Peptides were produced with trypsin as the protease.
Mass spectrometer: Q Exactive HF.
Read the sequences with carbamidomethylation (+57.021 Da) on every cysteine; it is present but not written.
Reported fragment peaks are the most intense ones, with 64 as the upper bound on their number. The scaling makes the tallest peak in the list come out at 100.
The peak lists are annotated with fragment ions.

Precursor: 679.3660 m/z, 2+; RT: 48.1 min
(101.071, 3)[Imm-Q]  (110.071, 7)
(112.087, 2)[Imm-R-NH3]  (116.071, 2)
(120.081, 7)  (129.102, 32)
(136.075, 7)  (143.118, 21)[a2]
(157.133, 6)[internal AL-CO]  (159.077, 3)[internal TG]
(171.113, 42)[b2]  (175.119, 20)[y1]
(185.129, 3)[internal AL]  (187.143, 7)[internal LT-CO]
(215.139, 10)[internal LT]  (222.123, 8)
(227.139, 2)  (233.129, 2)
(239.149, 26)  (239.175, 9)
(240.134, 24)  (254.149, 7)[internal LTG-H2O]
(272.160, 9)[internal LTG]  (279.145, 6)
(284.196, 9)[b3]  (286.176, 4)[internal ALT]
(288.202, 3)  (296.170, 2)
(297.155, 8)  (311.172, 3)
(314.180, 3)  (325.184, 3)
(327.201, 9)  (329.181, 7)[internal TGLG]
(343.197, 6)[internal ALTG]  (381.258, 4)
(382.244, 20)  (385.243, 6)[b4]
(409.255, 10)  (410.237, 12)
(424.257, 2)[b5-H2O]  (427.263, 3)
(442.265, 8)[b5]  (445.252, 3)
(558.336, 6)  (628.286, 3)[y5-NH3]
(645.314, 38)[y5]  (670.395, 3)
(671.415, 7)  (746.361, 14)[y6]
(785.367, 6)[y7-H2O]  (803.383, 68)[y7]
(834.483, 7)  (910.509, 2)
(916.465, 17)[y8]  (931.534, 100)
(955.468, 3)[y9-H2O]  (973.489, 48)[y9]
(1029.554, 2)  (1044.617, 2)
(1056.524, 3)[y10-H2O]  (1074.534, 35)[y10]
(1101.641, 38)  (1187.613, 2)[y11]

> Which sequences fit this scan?
VALTGLGTPNQMR
Match confidence: very strong, 99%